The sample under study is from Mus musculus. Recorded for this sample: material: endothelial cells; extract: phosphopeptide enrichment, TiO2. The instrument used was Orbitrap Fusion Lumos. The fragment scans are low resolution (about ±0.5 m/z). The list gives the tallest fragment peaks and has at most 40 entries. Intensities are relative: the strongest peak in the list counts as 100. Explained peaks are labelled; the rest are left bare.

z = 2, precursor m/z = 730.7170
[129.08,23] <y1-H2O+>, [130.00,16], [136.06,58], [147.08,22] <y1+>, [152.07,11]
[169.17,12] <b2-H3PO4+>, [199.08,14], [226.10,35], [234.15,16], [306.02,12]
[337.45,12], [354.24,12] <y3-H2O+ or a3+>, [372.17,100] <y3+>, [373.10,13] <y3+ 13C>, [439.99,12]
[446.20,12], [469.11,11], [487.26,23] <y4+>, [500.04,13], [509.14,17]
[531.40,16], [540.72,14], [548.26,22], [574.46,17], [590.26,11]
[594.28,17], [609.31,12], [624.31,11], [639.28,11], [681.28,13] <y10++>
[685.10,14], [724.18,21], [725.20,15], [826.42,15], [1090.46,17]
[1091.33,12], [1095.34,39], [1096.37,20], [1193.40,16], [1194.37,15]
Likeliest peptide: VS(+79.97)DS(+79.97)ES(+79.97)EDPQK
Certainty: 99%
Molecular formula: C48H80N13O33P3 | Calculated monoisotopic mass: 1459.4194 Da | Precursor error: +0.0 ppm | Matched intensity: 28%